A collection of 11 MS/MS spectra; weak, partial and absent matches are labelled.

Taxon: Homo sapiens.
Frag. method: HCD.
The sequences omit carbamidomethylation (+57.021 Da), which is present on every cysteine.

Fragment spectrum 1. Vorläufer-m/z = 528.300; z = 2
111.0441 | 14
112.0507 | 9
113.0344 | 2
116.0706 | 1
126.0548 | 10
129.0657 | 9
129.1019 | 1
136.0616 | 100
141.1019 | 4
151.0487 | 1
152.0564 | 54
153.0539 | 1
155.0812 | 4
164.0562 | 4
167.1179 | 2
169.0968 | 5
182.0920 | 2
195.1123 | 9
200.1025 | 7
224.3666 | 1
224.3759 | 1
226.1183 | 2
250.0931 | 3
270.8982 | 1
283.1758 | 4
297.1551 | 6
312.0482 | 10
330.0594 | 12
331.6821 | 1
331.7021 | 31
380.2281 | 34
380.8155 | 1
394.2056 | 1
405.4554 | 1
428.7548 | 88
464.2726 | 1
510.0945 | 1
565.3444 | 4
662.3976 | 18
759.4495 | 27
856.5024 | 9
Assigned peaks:
116.0706,y1
565.3444,y6
662.3976,y7
759.4495,y8
856.5024,y9
First choice: (carb)-RPPPLAPPAP [80%]; or GAAPPPPPVPR [10%]

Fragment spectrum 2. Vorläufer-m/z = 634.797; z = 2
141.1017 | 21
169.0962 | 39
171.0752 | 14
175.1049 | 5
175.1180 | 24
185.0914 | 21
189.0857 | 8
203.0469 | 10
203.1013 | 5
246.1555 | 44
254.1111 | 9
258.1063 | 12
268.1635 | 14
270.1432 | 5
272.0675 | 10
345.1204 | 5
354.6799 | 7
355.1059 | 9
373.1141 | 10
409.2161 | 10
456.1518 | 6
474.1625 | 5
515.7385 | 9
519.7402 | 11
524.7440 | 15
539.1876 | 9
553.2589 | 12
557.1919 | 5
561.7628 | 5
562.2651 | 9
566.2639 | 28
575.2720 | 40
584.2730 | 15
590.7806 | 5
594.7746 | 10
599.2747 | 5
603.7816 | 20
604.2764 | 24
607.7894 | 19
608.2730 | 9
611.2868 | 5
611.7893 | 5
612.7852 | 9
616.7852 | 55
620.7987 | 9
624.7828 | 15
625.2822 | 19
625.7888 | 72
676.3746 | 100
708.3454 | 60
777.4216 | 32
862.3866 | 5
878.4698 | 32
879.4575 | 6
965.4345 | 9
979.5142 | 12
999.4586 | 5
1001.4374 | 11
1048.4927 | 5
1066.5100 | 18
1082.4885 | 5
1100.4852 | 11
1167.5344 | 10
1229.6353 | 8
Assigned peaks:
175.1180,y1
246.1555,y2
409.2161,y3
676.3746,y6
777.4216,y7
878.4698,y8
979.5142,y9
203.0469,b1
272.0675,b2-H2O
373.1141,b3-H2O
474.1625,b4-H2O
625.7888,p-H2O(2+)
268.1635,internal PAV
270.1432,internal TPA
First choice: (ac)-CSTTTPAVYAR [99%]
From protein: Chymotrypsinogen B2 (CTRB2, Q6GPI1)

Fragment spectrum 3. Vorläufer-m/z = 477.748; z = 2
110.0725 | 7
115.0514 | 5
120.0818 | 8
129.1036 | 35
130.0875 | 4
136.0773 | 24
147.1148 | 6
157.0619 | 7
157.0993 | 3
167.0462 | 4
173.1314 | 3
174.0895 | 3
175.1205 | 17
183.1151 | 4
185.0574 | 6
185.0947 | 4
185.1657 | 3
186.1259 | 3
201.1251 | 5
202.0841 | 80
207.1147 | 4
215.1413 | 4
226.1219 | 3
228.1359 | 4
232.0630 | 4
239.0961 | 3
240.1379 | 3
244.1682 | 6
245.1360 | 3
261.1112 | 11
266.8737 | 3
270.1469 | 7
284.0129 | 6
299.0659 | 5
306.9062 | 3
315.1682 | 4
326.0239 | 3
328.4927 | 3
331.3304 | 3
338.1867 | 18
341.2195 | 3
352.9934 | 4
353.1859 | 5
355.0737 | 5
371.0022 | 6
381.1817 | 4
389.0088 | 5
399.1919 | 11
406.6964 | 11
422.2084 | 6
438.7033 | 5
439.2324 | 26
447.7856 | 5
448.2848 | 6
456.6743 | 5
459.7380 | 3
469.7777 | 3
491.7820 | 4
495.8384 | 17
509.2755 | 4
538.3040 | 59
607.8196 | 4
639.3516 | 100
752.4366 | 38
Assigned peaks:
175.1205,y1
338.1867,y2
439.2324,y3
538.3040,y4
639.3516,y5
752.4366,y6
202.0841,b2
315.1682,b3
422.2084,y3-NH3
185.0574,b2-NH3
399.1919,b4-NH3
174.0895,a2
173.1314,internal TV-CO
183.1151,internal TV-H2O
201.1251,internal TV
215.1413,internal IT
228.1359,internal NI
136.0773,immonium Y
First choice: SNITVTYR at M+1 [70%]; or SN(deam)ITVTYR [20%]
From protein: Small nuclear ribonucleoprotein Sm D3 (SNRPD3, P62318)

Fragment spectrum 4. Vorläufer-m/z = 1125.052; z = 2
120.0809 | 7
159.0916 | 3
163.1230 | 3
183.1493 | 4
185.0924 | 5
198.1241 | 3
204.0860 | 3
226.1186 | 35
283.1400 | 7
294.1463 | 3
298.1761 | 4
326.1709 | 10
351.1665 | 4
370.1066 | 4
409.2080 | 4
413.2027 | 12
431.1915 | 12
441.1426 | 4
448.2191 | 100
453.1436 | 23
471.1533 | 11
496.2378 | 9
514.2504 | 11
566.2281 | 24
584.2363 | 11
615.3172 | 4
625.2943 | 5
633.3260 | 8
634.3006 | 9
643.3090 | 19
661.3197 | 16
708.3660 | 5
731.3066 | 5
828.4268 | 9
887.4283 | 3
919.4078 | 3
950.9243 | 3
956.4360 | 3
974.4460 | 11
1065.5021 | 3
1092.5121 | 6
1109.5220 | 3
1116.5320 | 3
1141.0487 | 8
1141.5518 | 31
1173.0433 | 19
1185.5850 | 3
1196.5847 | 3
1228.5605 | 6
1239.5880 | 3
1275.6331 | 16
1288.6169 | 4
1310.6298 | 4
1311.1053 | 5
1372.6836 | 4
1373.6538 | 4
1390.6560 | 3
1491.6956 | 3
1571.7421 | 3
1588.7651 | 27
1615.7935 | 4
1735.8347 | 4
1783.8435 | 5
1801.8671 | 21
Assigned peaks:
351.1665,y3
448.2191,y4
634.3006,y5
1065.5021,y9
1275.6331,y11
1390.6560,y12
1588.7651,y14
1735.8347,y15
185.0924,b2
298.1761,b3
413.2027,b4
514.2504,b5
661.3197,b6
974.4460,b9
1615.7935,b15
1801.8671,b16
431.1915,y4-NH3
1571.7421,y14-NH3
496.2378,b5-H2O
643.3090,b6-H2O
956.4360,b9-H2O
1783.8435,b16-H2O
633.3260,a6
1116.5320,p-NH3(2+)
198.1241,internal PQ-CO
226.1186,internal PQ
283.1400,internal PQG
326.1709,internal PID
120.0809,immonium F
159.0916,immonium W
First choice: SPIDTFPTDPIKESSWPQGF [99%]
From protein: Prostatic acid phosphatase (ACP3, P15309)

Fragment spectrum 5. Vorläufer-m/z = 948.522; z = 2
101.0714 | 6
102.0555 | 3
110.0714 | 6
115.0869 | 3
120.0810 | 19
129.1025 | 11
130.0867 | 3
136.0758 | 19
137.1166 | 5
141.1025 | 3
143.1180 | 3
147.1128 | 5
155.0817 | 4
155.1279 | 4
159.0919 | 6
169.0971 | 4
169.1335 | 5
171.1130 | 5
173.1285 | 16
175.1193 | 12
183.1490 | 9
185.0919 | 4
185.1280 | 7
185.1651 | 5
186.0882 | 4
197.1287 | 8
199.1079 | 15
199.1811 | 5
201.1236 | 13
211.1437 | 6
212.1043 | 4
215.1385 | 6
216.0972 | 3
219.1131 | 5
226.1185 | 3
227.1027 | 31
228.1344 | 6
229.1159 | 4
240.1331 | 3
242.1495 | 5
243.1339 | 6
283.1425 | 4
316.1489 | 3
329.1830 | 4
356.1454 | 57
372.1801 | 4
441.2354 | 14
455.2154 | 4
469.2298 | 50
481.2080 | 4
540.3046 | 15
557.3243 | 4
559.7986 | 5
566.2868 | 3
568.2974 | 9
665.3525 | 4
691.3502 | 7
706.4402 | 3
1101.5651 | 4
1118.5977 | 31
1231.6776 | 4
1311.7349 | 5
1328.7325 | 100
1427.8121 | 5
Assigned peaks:
175.1193,y1
1118.5977,y10
559.7986,y10(2+)
1231.6776,y11
1328.7325,y12
1427.8121,y13
227.1027,b2
356.1454,b3
469.2298,b4
568.2974,b5
665.3525,b6
1101.5651,y10-NH3
199.1079,a2
441.2354,a4
540.3046,a5
155.0817,internal PG
169.1335,internal VP-CO
183.1490,internal PI-CO
185.1280,internal AI
197.1287,internal VP
211.1437,internal PI
215.1385,internal EL-CO
216.0972,internal NT
243.1339,internal EL
102.0555,immonium E
136.0758,immonium Y
First choice: PEELVPIPGNTNYAILR [90%]
From protein: Collagen alpha-1(XII) chain (COL12A1, Q99715)

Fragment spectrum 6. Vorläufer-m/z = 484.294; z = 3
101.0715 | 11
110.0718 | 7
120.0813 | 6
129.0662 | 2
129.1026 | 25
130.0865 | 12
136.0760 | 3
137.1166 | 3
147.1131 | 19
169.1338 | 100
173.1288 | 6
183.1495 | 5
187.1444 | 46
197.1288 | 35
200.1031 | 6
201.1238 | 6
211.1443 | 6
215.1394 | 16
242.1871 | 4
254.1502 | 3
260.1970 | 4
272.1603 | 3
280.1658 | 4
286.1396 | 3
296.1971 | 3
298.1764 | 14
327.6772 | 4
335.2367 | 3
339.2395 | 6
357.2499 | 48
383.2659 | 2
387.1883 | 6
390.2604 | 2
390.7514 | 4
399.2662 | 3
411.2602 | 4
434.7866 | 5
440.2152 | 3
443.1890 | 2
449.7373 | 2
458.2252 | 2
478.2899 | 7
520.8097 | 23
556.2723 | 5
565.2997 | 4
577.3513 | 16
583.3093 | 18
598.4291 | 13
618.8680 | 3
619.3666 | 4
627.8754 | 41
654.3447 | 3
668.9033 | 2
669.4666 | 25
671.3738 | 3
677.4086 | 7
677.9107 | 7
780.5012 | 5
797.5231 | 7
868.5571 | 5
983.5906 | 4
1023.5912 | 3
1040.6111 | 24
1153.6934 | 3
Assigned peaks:
147.1131,y1
260.1970,y2
357.2499,y3
598.4291,y5
669.4666,y6
335.2367,y6(2+)
797.5231,y7
399.2662,y7(2+)
868.5571,y8
434.7866,y8(2+)
983.5906,y9
1040.6111,y10
520.8097,y10(2+)
1153.6934,y11
577.3513,y11(2+)
627.8754,y12(2+)
677.4086,y13(2+)
197.1288,b2
298.1764,b3
411.2602,b4
583.3093,b6
654.3447,b7
129.1026,y1-H2O
130.0865,y1-NH3
242.1871,y2-H2O
339.2395,y3-H2O
780.5012,y7-NH3
390.7514,y7-NH3(2+)
1023.5912,y10-NH3
618.8680,y12-H2O(2+)
619.3666,y12-NH3(2+)
280.1658,b3-H2O
565.2997,b6-H2O
169.1338,a2
383.2659,a4
478.2899,p-H2O(3+)
173.1288,internal VT-CO
183.1495,internal PL-CO
187.1444,internal TL-CO
200.1031,internal AQ
201.1238,internal VT
211.1443,internal PL
215.1394,internal TL
254.1502,internal TLG-H2O
272.1603,internal TLG
286.1396,internal LGD
387.1883,internal TLGD
101.0715,immonium Q
677.9107,y13(2+) iso1
First choice: PVTLGDAQALKPLK [99%]
From protein: Inverted formin-2 (INF2, Q27J81)

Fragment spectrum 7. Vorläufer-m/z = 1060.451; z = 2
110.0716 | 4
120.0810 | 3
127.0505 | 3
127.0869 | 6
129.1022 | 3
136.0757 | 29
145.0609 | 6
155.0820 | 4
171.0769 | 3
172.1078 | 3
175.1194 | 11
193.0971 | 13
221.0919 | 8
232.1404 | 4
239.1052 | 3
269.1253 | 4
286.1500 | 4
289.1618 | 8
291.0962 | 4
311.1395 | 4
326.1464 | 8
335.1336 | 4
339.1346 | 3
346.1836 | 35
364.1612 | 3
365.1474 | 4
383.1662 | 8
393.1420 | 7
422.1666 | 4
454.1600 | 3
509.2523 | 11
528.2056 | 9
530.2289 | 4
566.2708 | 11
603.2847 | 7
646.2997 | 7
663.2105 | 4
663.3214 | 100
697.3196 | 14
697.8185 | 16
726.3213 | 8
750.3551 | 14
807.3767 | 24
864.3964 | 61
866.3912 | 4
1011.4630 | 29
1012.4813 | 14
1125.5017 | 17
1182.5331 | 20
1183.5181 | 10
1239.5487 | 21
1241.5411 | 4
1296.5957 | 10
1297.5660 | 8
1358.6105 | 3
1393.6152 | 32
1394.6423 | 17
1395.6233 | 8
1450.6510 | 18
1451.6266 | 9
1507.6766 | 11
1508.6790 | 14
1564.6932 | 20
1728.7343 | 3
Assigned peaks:
175.1194,y1
232.1404,y2
289.1618,y3
346.1836,y4
509.2523,y5
566.2708,y6
663.3214,y7
750.3551,y8
807.3767,y9
864.3964,y10
1011.4630,y11
1125.5017,y12
1182.5331,y13
1239.5487,y14
1393.6152,y16
697.3196,y16(2+)
1450.6510,y17
1507.6766,y18
1564.6932,y19
221.0919,b2
393.1420,b4
646.2997,y7-NH3
193.0971,a2
365.1474,a4
127.0505,internal GS-H2O
127.0869,internal GP-CO
145.0609,internal GS
155.0820,internal GP
269.1253,internal GGGP
335.1336,internal GYGG
383.1662,internal PGGGN
120.0810,immonium F
136.0757,immonium Y
697.8185,y16(2+) iso1
1508.6790,y18 iso1
First choice: GYN(deam)GYGGGPGGGNFGGSPGYGGGR [98%]
From protein: Heterogeneous nuclear ribonucleoproteins A2/B1 (HNRNPA2B1, P22626)

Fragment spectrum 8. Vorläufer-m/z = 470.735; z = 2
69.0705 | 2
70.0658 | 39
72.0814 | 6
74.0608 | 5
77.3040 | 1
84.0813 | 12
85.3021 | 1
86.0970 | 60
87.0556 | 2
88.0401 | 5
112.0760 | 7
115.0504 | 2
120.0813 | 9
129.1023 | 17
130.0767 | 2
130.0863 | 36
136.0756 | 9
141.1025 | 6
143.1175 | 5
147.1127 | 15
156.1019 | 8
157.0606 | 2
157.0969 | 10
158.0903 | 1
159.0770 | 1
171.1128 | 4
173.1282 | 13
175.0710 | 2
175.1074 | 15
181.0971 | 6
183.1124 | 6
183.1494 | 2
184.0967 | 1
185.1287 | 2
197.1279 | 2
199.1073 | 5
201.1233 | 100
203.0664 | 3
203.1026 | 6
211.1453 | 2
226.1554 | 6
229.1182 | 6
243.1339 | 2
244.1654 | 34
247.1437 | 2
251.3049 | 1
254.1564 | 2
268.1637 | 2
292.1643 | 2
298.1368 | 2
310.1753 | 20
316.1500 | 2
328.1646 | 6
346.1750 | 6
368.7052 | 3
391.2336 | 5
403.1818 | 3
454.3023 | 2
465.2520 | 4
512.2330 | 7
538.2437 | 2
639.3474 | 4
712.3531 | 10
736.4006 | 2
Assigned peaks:
147.1127,y1
244.1654,y2
391.2336,y3
712.3531,y6
129.1023,y1-H2O
130.0863,y1-NH3
226.1554,y2-H2O
70.0658,immonium P
84.0813,immonium K-NH3
120.0813,immonium F
First choice: (ac)-WSSFFPK [75%]; or something else [25%]

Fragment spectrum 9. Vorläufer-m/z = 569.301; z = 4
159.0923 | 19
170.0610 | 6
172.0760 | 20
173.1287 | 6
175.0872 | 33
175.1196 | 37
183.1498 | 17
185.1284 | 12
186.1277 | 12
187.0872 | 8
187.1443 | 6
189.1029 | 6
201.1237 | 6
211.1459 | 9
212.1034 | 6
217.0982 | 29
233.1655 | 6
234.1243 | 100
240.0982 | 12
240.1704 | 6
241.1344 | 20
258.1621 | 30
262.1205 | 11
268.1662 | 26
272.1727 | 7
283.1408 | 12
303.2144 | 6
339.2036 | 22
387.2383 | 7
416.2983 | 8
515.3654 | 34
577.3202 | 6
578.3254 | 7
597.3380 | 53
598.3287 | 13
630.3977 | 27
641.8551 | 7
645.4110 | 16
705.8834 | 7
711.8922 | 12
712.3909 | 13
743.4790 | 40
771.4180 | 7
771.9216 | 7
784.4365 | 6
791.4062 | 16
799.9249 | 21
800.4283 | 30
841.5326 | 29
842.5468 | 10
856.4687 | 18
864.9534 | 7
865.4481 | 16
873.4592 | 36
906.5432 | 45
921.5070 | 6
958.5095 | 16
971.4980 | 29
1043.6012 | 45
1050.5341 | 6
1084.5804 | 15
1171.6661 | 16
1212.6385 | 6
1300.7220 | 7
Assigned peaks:
175.1196,y1
303.2144,y2
416.2983,y3
515.3654,y4
630.3977,y5
743.4790,y6
906.5432,y7
1043.6012,y8
1171.6661,y9
771.4180,y12(2+)
799.9249,y13(2+)
873.4592,y14(2+)
958.5095,y16(2+)
262.1205,b2
1050.5341,b18(2+)
641.8551,y10-NH3(2+)
705.8834,y11-NH3(2+)
791.4062,y13-NH3(2+)
864.9534,y14-NH3(2+)
234.1243,a2
268.1662,internal PGI
771.9216,y12(2+) iso1
800.4283,y13(2+) iso1
First choice: NFPGIFGNQQQHYLDVIKR [99%]
From protein: Importin-5 (IPO5, O00410)

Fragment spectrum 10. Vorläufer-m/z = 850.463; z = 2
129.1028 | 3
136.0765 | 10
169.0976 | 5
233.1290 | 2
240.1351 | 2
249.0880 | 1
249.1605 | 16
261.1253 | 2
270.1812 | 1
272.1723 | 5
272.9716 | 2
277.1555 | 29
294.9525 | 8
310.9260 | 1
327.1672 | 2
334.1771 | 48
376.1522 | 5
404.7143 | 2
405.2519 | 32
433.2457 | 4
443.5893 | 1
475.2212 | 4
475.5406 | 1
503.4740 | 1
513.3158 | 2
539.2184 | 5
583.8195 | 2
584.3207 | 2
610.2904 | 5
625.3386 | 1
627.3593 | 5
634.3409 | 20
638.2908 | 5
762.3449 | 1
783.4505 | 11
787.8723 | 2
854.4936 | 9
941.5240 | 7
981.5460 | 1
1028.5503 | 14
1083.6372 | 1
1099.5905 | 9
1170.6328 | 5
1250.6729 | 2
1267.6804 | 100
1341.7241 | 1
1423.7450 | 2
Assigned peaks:
272.1723,y2
513.3158,y5
627.3593,y6
783.4505,y8
854.4936,y9
941.5240,y10
1028.5503,y11
1099.5905,y12
1170.6328,y13
1267.6804,y14
634.3409,y14(2+)
277.1555,b2
334.1771,b3
433.2457,b4
625.3386,y14-H2O(2+)
249.1605,a2
405.2519,a4
169.0976,internal PA
240.1351,internal PAA
270.1812,internal LGV
327.1672,internal PAAS
136.0765,immonium Y
First choice: YLGVPAASSAGVNGALPR [99%]
From protein: Mitoguardin 2 (MIGA2, Q7L4E1)

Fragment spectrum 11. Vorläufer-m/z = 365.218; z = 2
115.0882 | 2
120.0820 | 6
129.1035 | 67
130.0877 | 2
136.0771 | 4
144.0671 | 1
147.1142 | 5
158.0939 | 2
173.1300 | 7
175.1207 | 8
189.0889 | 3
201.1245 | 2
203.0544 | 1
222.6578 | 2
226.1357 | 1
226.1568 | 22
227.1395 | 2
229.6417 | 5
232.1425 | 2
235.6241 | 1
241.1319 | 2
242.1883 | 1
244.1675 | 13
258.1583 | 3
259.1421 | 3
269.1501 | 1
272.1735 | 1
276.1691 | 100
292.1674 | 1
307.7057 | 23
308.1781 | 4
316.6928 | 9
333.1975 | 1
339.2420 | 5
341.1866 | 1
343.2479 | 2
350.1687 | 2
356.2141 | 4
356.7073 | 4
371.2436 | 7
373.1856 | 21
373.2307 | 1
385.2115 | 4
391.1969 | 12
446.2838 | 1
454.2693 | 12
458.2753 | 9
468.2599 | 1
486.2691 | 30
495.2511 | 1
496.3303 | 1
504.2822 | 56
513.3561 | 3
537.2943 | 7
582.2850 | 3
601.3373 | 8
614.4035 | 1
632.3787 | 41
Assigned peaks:
147.1142,y1
244.1675,y2
391.1969,y3
504.2822,y4
632.3787,y5
316.6928,y5(2+)
226.1568,b2
339.2420,b3
486.2691,b4
292.1674,b5(2+)
129.1035,y1-H2O
130.0877,y1-NH3
227.1395,y2-NH3
308.1781,y5-NH3(2+)
468.2599,b4-H2O
356.2141,p-H2O(2+)
356.7073,p-NH3(2+)
First choice: PKIM(ox)PK [90%]